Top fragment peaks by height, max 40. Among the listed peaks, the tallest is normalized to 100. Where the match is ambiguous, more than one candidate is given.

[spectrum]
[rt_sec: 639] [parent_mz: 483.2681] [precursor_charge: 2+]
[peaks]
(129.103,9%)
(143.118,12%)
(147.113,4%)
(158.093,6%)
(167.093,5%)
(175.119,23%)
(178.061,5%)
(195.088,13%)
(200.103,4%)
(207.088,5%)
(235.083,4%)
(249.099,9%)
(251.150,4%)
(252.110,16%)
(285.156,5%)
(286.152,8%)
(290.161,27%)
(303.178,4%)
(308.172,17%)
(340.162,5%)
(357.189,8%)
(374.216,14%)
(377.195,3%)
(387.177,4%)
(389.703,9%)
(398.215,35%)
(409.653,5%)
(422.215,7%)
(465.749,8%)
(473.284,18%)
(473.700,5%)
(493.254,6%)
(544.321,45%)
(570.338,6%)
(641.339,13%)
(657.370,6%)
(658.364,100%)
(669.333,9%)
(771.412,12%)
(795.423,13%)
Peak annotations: 143.118 is a2; 158.093 is y1-NH3; 175.119 is y1; 200.103 is int. AQ; 251.150 is int. LH; 252.110 is int. HN; 285.156 is int. NAV; 286.152 is y2-NH3; 290.161 is b3-H2O; 303.178 is y2; 308.172 is b3; 357.189 is y3-NH3; 374.216 is y3; 389.703 is y7-NH3^2; 398.215 is y7^2; 422.215 is b4; 473.284 is y4; 493.254 is b5; 544.321 is y5; 641.339 is y6-NH3; 658.364 is y6; 795.423 is y7
Suggested sequence: GLHNAVAQR
Assignment confidence: 0.99
Also possible: n/a
Modifications: none
Elemental formula: C40H68N16O12
Calculated mass: 964.5203 Da
Intensity explained: 77%
Order not fixed by the main ion series: G1-L2

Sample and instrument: Derived from Moorella thermoacetica ATCC 39073. Recorded for this sample: strain: ATCC 39073. Protein cleavage by trypsin. Acquired on Orbitrap Fusion Lumos with HCD.